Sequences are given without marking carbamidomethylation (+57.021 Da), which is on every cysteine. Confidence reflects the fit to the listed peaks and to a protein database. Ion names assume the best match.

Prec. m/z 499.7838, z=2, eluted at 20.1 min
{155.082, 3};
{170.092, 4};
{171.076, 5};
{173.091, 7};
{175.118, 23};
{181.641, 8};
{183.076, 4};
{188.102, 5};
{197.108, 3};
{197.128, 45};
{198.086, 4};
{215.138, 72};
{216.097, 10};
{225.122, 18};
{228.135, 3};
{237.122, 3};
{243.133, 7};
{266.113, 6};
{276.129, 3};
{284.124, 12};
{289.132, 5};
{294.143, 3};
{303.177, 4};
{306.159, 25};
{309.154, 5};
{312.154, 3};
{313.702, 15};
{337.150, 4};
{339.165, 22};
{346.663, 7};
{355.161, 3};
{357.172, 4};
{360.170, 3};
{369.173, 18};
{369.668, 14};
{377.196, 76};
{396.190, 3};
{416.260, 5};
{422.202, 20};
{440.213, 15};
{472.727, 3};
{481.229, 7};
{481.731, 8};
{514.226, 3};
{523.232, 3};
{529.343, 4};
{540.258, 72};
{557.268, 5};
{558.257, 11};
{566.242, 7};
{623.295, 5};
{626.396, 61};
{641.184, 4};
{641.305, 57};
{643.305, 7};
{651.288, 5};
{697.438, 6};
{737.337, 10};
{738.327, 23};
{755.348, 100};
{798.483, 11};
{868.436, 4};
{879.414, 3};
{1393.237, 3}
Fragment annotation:
175.118 y1 +R
303.177 y2 +Q
416.260 y3 +I
529.343 y4 +L
626.396 y5 +P
313.702 y5^2+
697.438 y6 +A
798.483 y7 +T
183.076 b2-18
284.124 b3-18
355.161 b4-18
173.091 a2
Peptide: EATAPLIQR
Chance of being right: 0.99
Modified residues: none
Formula: C43H75N13O14
Calculated mass: 997.5556 Da
Matched intensity: 17%
Bond coverage: 7 of 8
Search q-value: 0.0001
Protein's organism: Saccharomyces cerevisiae
Observed mass: 997.553 Da
Order not fixed by the main ion series: E1-A2

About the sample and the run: Sample species: Saccharomyces cerevisiae. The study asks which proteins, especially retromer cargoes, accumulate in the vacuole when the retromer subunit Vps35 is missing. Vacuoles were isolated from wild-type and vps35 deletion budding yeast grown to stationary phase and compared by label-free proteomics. The digesting enzyme was trypsin. The mass spectrometer used was Orbitrap Eclipse, with HCD as the fragmentation method.